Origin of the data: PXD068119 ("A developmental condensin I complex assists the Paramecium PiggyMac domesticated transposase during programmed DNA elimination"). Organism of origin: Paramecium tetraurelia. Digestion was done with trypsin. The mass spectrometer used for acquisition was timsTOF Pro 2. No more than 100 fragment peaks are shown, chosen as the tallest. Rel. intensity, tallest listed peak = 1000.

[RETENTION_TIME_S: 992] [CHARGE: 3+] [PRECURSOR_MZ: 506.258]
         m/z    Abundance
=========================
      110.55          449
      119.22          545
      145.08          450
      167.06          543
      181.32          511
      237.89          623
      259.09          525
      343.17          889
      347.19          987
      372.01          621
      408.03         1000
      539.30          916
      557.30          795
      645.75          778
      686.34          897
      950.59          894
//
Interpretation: RGELTEEQQVAEK
ID confidence: 0.90
Modified residues: none
Calculated monoisotopic mass: 1515.7529 Da
Observed mass: 1515.752 Da
Matched peaks:
343.17  b3
347.19  y3
539.30  b5-H2O
557.30  b5
686.34  b6